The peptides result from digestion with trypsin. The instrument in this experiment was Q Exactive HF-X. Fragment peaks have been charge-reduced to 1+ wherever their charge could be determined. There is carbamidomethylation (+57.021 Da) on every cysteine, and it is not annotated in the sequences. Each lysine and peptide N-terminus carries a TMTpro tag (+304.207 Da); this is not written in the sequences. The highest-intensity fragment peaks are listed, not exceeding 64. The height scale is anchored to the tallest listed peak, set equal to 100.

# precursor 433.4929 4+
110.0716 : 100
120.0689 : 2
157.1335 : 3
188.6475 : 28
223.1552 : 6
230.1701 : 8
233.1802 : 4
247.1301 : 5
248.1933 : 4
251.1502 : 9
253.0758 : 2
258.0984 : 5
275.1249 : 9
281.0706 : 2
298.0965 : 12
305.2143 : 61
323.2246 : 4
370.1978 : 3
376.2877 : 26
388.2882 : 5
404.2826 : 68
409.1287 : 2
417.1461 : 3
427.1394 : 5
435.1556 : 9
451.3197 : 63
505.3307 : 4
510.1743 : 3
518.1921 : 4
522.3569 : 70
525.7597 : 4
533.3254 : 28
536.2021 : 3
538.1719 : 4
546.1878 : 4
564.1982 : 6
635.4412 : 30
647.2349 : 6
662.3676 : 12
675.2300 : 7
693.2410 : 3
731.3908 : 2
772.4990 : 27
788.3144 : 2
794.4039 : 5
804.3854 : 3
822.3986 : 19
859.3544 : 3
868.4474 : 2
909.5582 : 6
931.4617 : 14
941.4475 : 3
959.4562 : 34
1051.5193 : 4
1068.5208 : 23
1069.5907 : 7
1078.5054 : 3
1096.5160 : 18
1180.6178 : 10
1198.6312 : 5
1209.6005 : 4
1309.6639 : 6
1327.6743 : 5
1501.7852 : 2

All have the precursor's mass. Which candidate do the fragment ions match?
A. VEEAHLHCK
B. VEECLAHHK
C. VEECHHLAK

Choice C, VEECHHLAK. Tally of matched b and y ions: 7 for A, 9 for B and 15 for C.

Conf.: 99%
Assigned peaks: 451.3197 is y1 +K | 522.3569 is y2 +A | 635.4412 is y3 +L | 772.4990 is y4 +H | 909.5582 is y5 +H | 1069.5907 is y6 +C | 1198.6312 is y7 +E | 1327.6743 is y8 +E | 404.2826 is b1 +V | 533.3254 is b2 +E | 662.3676 is b3 +E | 822.3986 is b4 +C | 959.4562 is b5 +H | 1096.5160 is b6 +H | 1209.6005 is b7 +L | 1180.6178 is y7-18 | 1309.6639 is y8-18 | 804.3854 is b4-18 | 941.4475 is b5-18 | 1078.5054 is b6-18 | 376.2877 is a1 | 505.3307 is a2 | 794.4039 is a4 | 931.4617 is a5 | 1068.5208 is a6 | 223.1552 is internal HL-28 | 247.1301 is internal HH-28 | 251.1502 is internal HL | 275.1249 is internal HH | 298.0965 is internal CH | 409.1287 is internal ECH-18 | 427.1394 is internal ECH | 435.1556 is internal CHH | 564.1982 is internal ECHH | 110.0716 is immonium H | 305.2143 is tag ion